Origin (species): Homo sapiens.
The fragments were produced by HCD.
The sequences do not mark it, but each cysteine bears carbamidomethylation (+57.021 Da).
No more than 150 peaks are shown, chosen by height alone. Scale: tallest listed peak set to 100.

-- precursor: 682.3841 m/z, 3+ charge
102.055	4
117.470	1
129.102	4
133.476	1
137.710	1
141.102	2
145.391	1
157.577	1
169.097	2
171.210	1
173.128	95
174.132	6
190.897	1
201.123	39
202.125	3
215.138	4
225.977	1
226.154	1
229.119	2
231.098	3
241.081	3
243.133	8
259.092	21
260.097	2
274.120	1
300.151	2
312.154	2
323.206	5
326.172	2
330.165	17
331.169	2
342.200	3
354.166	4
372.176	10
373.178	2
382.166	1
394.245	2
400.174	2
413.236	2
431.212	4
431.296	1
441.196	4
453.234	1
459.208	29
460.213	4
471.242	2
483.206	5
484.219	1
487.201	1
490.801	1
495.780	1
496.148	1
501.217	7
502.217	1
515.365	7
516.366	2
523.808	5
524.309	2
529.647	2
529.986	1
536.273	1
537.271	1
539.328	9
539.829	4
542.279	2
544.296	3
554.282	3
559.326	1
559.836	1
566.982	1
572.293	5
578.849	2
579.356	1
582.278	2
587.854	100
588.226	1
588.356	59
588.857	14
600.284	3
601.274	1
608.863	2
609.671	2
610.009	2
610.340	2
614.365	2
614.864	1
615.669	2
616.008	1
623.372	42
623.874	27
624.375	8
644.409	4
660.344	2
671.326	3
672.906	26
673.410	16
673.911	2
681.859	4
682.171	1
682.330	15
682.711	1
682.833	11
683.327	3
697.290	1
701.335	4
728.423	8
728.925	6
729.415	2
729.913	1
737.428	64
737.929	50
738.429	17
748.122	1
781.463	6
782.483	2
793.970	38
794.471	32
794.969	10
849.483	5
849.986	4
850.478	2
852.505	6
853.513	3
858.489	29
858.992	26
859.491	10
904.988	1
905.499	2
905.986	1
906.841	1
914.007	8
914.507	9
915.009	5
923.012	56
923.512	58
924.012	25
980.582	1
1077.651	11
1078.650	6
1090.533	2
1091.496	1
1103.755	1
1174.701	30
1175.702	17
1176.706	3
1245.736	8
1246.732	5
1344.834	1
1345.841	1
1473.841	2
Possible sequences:
1. SIEEIEVAPPKAHEVRIK (very high, 99%)
Mods: none | Calculated monoisotopic mass: 2044.1317 Da | Error: -0.6 ppm | Share of listed intensity explained: 91% | Protein match: Alcohol dehydrogenase class-3 (ADH5, P11766) | Residues: 21-38
Matched peaks: 102.055 E immonium, 129.102 y1-H2O, 141.102 internal AP-CO, 169.097 internal AP, 173.128 a2, 174.132 a2 iso1, 201.123 b2, 202.125 b2 iso1, 215.138 internal IE-CO, 226.154 internal PK, 229.119 internal EV, 231.098 internal EE-CO, 241.081 internal EE-H2O, 243.133 internal IE, 259.092 internal EE, 260.097 internal EE iso1, 312.154 b3-H2O, 323.206 internal PPK, 330.165 b3, 331.169 b3 iso1, 342.200 internal IEV, 354.166 internal IEE-H2O, 372.176 internal IEE, 373.178 internal IEE iso1, 394.245 internal APPK, 413.236 internal IEVA, 431.212 a4, 441.196 b4-H2O, 459.208 b4, 460.213 b4 iso1, 471.242 internal EIEV, 490.801 y8^2, 501.217 internal EEIE, 502.217 internal EEIE iso1, 515.365 y4, 516.366 y4 iso1, 539.328 y9^2, 539.829 y9^2 iso1, 544.296 a5, 554.282 b5-H2O, 572.293 b5, 578.849 y10-H2O^2, 579.356 y10-H2O^2 iso1, 587.854 y10^2, 588.356 y10^2 iso1, 588.857 y10^2 iso2, 614.365 y11-H2O^2, 614.864 y11-H2O^2 iso1, 623.372 y11^2, 623.874 y11^2 iso1, 624.375 y11^2 iso2, 644.409 y5, 660.344 internal PPKAHE, 672.906 y12^2, 673.410 y12^2 iso1, 673.911 y12^2 iso2, 701.335 b6, 728.423 y13-H2O^2, 728.925 y13-H2O^2 iso1, 737.428 y13^2, 737.929 y13^2 iso1, 738.429 y13^2 iso2, 781.463 y6, 793.970 y14^2, 794.471 y14^2 iso1, 794.969 y14^2 iso2, 849.483 y15-H2O^2, 849.986 y15-H2O^2 iso1, 852.505 y7, 853.513 y7 iso1, 858.489 y15^2, 858.992 y15^2 iso1, 859.491 y15^2 iso2, 914.007 y16-H2O^2, 914.507 y16-NH3^2, 915.009 y16-NH3^2 iso1, 923.012 y16^2, 923.512 y16^2 iso1, 924.012 y16^2 iso2, 1077.651 y9, 1078.650 y9 iso1, 1174.701 y10, 1175.702 y10 iso1, 1176.706 y10 iso2, 1245.736 y11, 1246.732 y11 iso1, 1473.841 y13